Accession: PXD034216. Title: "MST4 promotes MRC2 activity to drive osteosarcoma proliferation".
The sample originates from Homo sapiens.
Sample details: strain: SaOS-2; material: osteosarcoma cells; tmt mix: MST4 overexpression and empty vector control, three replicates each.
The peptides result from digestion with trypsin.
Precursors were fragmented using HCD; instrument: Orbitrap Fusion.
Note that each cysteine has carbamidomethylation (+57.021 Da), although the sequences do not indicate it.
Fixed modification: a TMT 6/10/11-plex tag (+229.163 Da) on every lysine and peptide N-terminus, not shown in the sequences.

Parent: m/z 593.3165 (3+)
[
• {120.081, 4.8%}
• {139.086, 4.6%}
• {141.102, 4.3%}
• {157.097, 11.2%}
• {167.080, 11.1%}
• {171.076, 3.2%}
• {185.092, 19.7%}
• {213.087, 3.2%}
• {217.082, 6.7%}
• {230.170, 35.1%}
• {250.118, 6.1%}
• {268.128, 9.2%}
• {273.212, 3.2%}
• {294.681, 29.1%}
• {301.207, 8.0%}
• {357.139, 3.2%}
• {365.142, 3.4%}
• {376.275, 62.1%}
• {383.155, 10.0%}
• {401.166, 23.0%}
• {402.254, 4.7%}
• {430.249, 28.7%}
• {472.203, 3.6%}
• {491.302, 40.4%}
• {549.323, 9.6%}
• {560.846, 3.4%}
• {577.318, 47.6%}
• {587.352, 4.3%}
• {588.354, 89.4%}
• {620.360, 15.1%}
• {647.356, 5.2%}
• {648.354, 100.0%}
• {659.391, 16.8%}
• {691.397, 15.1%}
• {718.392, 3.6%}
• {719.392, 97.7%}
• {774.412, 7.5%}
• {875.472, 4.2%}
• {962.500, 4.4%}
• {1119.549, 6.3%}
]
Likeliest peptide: AEFAAPSTDAPDK
How sure: 0.99
Molecular formula: C73[13C]8H126N16[15N]2O26
Calculated monoisotopic mass: 1776.9300 Da
Explained intensity: 92%
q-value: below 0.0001
Protein match: Exosome complex component RRP43 (EXOSC8, Q96B26)
Taxon: Homo sapiens
Precursor neutral mass: 1776.928 Da
Stretches of unproven order: none
Fragment matches: F immonium = 120.08; internal-PS-CO = 157.10; internal-PS-H2O = 167.08; internal-PS = 185.09; internal-PD = 213.09; internal-TD = 217.08; tag ion = 230.17; a1 = 273.21; y3^2 = 294.68; b1 = 301.21; y1 = 376.28; internal-PSTD = 401.17; a2 = 402.25; b2 = 430.25; internal-PSTDA = 472.20; y2 = 491.30; a3 = 549.32; b3 = 577.32; y3 = 588.35; a4 = 620.36; b4 = 648.35; y4 = 659.39; a5 = 691.40; b5 = 719.39; y5 = 774.41; y6 = 875.47; y7 = 962.50; b9 = 1119.55